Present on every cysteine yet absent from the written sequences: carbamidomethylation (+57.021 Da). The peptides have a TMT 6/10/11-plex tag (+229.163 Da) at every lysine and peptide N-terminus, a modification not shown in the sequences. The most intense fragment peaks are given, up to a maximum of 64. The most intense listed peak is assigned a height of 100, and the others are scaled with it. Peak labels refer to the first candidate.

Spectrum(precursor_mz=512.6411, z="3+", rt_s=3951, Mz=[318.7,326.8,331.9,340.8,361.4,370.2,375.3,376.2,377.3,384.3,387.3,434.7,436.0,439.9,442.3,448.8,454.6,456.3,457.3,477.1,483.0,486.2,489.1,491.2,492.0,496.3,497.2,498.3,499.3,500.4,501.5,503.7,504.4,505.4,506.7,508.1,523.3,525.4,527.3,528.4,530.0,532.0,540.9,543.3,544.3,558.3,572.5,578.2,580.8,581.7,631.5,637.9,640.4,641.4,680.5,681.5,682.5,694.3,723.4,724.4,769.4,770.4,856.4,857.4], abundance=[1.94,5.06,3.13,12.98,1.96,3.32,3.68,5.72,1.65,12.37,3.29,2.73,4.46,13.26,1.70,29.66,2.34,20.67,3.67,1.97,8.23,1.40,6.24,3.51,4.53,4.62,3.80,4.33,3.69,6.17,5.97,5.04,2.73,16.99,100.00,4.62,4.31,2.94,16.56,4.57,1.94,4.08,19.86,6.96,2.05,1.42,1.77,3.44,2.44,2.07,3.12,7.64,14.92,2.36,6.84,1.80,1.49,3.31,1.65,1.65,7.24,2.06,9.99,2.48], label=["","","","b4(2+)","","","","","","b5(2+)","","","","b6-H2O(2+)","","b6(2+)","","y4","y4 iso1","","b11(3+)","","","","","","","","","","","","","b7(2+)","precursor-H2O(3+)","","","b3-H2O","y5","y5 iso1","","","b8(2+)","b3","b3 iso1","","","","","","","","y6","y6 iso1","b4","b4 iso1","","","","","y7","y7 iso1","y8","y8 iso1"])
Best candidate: VLTHSELAPLRA
Est. probability: 99%
Other possibilities: none close
PTMs: only the fixed ones | Monoisotopic mass: 1534.9034 Da | Protein match: SPARC-like protein 1 (SPARCL1, Q14515) | Taxon: Homo sapiens | Observed mass: 1534.901 Da | Residues whose order the peaks leave open: V1-T3, P9-R11

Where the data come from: Organism of origin: Homo sapiens. Protein digestion was performed with trypsin. The mass spectrometer used was Orbitrap Fusion, with CID as the fragmentation method. The fragment scans are low resolution (about ±0.5 m/z).